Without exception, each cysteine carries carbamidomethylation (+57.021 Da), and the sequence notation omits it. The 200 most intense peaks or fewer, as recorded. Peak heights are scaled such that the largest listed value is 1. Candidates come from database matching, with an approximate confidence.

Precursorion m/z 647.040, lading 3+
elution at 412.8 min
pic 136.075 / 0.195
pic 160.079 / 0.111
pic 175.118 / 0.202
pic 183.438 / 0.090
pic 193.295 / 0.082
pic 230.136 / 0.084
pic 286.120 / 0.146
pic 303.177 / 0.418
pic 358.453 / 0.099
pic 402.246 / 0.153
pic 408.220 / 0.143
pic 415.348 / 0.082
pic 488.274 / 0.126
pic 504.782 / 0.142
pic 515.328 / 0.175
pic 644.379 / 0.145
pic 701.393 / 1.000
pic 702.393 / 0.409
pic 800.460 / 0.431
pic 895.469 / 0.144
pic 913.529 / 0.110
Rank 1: MTAIAPNLTLLVGELVGAR
How sure: fairly confident
Lower-ranked matches: none found
Mods: none; Theoretical neutral mass: 1938.0972 Da; Backbone bonds with an ion: 7 of 18; Observed mass: 1938.098 Da
Annotation: 175.118 (y1); 303.177 (y3); 402.246 (y4); 515.328 (y5); 644.379 (y6); 701.393 (y7); 800.460 (y8); 286.120 (b3-H2O); 895.469 (b9-H2O); 702.393 (y7 13C)

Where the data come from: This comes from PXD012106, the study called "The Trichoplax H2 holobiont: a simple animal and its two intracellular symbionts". The sample material stems from Trichoplax sp. H2. Experimental condition: material: whole animals. Proteins were cut into peptides with trypsin. The peptide ions were fragmented by HCD; the mass spectrometer was Q Exactive.